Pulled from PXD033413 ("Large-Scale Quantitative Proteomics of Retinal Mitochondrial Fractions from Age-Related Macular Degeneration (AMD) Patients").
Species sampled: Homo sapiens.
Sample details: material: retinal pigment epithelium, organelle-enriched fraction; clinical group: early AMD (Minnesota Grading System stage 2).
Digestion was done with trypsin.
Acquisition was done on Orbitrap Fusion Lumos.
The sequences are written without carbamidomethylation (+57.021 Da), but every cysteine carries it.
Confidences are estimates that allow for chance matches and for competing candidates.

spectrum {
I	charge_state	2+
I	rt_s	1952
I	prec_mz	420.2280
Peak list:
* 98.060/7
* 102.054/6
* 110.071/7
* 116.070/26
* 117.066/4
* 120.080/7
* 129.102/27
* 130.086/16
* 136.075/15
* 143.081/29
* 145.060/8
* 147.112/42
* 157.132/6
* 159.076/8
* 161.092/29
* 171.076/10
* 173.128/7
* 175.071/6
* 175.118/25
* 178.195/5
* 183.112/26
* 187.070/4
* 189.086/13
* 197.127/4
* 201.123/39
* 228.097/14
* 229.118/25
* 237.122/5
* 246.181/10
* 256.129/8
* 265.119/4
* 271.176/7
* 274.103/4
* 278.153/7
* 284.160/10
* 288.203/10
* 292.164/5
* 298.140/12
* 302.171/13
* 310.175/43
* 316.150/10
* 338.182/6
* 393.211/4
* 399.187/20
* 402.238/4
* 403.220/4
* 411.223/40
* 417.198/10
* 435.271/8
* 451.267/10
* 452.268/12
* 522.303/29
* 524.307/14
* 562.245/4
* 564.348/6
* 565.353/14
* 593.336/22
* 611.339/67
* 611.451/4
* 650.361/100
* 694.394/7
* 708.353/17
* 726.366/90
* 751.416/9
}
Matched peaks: 147.112 (y(1) +K), 310.175 (y(2) +Y), 411.223 (y(3) +T), 524.307 (y(4) +L), 611.339 (y(5) +S), 726.366 (y(6) +D), 229.118 (b(2) +LD), 316.150 (b(3) +S), 129.102 (y(1)-H2O), 130.086 (y(1)-NH3), 292.164 (y(2)-H2O), 393.211 (y(3)-H2O), 708.353 (y(6)-H2O), 298.140 (b(3)-H2O), 201.123 (a(2)), 237.122 (internal TY-CO), 265.119 (internal TY), 284.160 (internal SLT-H2O), 302.171 (internal SLT), 417.198 (internal DSLT), 136.075 (immonium Y)
Sequence: LDSLTYK
Chance of being right: 99%
Also possible: none
Modified residues: none
Elemental formula: C38H62N8O13
Error: -2.6 ppm
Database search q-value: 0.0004
Source protein: Chloride channel CLIC-like protein 1 (CLCC1, Q96S66)
Species: Homo sapiens
Observed mass: 838.441 Da
Residues the ladder does not order: none